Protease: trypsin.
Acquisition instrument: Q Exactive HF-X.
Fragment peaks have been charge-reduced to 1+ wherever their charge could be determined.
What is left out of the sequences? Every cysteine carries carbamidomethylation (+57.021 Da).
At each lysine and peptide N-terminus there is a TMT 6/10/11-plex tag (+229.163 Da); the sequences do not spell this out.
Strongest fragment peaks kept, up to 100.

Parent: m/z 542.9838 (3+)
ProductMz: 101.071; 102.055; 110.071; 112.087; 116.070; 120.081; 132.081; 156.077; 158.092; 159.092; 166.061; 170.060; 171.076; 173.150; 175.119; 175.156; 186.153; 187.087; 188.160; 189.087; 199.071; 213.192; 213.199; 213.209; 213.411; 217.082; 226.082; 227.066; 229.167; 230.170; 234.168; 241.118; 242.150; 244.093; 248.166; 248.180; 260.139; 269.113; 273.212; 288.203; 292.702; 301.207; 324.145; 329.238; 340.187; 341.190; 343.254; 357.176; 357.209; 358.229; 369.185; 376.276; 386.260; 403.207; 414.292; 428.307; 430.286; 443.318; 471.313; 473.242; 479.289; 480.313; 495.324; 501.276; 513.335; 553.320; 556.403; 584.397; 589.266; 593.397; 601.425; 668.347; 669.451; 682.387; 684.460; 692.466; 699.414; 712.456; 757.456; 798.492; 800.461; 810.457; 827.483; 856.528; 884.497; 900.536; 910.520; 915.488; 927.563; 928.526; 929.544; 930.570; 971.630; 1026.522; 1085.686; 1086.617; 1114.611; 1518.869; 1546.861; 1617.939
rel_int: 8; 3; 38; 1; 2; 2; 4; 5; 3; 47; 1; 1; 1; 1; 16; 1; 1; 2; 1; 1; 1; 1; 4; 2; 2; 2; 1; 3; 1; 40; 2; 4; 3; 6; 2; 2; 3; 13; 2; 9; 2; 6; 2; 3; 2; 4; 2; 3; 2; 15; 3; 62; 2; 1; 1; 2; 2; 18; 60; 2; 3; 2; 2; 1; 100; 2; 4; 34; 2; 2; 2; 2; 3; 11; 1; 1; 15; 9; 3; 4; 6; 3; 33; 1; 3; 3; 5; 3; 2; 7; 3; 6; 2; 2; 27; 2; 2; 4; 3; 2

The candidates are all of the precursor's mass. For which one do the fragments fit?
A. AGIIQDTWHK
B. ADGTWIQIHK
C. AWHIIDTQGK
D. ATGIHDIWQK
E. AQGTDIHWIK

AGIIQDTWHK, choice A. Count the b and y ions that match: 13 for A, 4 for B, 2 for C, 2 for D and 2 for E.

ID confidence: high, 99%
Ions assigned:
- 101.071: imm Q
- 110.071: imm H
- 159.092: imm W
- 189.087: DT-CO internal
- 199.071: DT-H2O internal
- 217.082: DT internal
- 230.170: whole tag
- 242.150: IQ internal
- 244.093: QD internal
- 273.212: a1
- 301.207: b1
- 324.145: WH internal
- 357.176: IQD internal
- 358.229: b2
- 376.276: y1
- 443.318: a3
- 471.313: b3
- 495.324: y2-H2O
- 513.335: y2
- 556.403: a4
- 584.397: b4
- 682.387: y3-NH3
- 684.460: a5
- 699.414: y3
- 712.456: b5
- 800.461: y4
- 810.457: b6-NH3
- 827.483: b6
- 900.536: a7
- 910.520: b7-H2O
- 915.488: y5
- 928.526: b7
- 1026.522: y6-NH3
- 1086.617: a8
- 1114.611: b8